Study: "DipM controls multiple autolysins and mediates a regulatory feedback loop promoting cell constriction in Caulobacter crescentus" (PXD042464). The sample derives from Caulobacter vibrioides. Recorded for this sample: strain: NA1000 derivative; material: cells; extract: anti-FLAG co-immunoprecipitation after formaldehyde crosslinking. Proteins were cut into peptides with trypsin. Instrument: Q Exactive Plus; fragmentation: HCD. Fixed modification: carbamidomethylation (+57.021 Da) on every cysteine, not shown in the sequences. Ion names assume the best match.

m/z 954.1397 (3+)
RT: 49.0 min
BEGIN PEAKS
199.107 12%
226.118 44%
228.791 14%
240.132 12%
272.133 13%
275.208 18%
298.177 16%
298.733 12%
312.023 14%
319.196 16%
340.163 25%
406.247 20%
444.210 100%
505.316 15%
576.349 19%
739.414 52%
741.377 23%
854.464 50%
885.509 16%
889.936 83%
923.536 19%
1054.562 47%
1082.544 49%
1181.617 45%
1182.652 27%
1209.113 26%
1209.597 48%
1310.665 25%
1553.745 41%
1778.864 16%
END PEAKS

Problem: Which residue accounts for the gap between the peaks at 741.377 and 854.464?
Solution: Delta = 113.087; match: leucine or isoleucine (L/I) (residue mass 113.084).

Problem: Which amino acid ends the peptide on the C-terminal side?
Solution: It is lysine (K).

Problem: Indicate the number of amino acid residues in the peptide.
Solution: 25 residues long.

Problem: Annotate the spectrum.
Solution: 444.210 [b4] | 889.936 [y15(2+)] | 739.414 [y6] | 854.464 [b8] | 1082.544 [b10] | 1181.617 [y10] | 226.118 [internal-PQ] | 1553.745 [y13] | 1209.113 [y21(2+)] | 1310.665 [y11] | 340.163 [internal-NPQ] | 741.377 [b7] | 406.247 [y3] | 576.349 [y5] | 923.536 [y8] | 275.208 [y2] | 1778.864 [y15] | 298.177 [internal-PSI] | 505.316 [y4]

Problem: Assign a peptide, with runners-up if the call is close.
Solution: AEKDPSILNNPQNEEEEALYAVMKK
Conf.: 99%